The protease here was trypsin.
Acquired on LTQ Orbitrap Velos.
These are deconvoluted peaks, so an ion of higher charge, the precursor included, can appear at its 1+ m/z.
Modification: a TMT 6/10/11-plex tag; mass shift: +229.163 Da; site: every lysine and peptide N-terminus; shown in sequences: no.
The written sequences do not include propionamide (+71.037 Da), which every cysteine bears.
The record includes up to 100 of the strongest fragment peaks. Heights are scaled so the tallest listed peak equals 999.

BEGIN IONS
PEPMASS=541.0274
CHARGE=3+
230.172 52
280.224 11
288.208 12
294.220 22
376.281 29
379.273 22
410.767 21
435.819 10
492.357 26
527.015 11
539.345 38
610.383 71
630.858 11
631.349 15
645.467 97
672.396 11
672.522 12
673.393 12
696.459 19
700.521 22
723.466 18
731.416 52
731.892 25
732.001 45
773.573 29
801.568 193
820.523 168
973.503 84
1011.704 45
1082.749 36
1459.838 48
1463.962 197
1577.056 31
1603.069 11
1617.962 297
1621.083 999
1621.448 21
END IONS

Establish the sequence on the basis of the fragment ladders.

The precursor ion at m/z 541.0274 carries charge 3+, so its neutral mass is 1620.060 Da.

Stepping through the y ions from the C-terminus, beginning from water plus a proton (19.018):
y1 376.281: +357.263 = K(+229.16)
y2 539.345: +163.064 = Y
y3 610.383: +71.038 = A
y4 723.466: +113.083 = L/I
y5 820.523: +97.057 = P
Step from the final y ion to the whole peptide (MH+): 800.54 = an unassigned stretch

b fragments, read from the N-terminus, starting with one proton (1.007):
b2 700.521: +699.514 = a gap that may be K(+229.16) + L/I, after taking off the terminal +229.16 (this step gives no order)
b3 801.568: +101.047 = T
b5 1011.704: +210.136 = a gap that may be L/I + P (this step gives no order)
b6 1082.749: +71.045 = A
The gap from the last b ion to the whole peptide (MH+, less water) is 520.31, which corresponds to a gap that may be K(+229.16) + Y (this step gives no order)

These singly charged ions give only part of the sequence: [699.514 Da]TPLAYK. Read L as L or I.

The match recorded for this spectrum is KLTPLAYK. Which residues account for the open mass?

[+229.1629]-K[+229.1629]L accounts for the 699.514 gap (calc. 699.505).
Total: 1620.058 Da calculated, 1620.060 Da from the precursor.

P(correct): 99%
Ions assigned:
y1 +K	376.28
y2 +Y	539.35
y3 +A	610.38
y4 +L	723.47
y5 +P	820.52
y5 2+	410.77
b1 2+ +K	294.22
b2 +L	700.52
b3 +T	801.57
b5 +PL	1011.70
b6 +A	1082.75
a2	672.52
a3	773.57
prec	1621.08
cleaved tag	230.17